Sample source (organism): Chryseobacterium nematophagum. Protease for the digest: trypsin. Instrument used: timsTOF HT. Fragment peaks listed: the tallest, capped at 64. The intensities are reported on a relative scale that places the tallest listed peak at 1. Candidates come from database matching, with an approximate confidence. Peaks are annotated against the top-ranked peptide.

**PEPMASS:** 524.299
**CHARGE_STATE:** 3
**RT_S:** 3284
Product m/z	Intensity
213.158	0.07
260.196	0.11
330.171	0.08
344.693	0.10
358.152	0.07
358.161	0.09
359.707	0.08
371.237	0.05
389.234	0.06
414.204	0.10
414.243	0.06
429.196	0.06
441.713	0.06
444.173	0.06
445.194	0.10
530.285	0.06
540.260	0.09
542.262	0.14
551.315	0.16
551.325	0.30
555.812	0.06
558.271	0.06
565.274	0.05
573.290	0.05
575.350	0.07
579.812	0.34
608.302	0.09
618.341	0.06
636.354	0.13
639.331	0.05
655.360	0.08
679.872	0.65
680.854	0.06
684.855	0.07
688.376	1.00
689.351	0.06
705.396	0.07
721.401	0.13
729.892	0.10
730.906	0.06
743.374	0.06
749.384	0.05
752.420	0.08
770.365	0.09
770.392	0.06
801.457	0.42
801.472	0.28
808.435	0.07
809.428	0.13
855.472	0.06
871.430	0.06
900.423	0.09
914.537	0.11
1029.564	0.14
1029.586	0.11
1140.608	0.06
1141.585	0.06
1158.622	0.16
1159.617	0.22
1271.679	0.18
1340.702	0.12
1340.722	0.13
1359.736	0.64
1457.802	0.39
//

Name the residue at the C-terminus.
Lysine, K.

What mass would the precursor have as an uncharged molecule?
Subtract 1.00728 from the m/z and multiply the result by 3: 1569.875 Da.

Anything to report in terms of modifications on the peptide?
The answer is no.

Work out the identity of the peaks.
260.20 y2 | 551.32 y4 | 688.38 y5 | 344.69 y5^2 | 801.46 y6 | 914.54 y7 | 1029.56 y8 | 1158.62 y9 | 579.81 y9^2 | 1271.68 y10 | 636.35 y10^2 | 679.87 y11^2 | 1457.80 y12 | 213.16 b2 | 1140.61 y9-H2O | 1141.59 y9-NH3 | 1340.72 y11-H2O | 639.33 b6-H2O | 752.42 b7-H2O | 358.16 internal IED | 445.19 internal SIED

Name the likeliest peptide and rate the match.
IVSIEDLIHYQLK 99%

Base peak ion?
The signal at m/z 688.376 corresponds to y5, namely the last 5 residues (HYQLK), charge 1+.

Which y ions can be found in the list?
y2, y4, y5, y6, y7, y8, y9, y10, y11 and y12.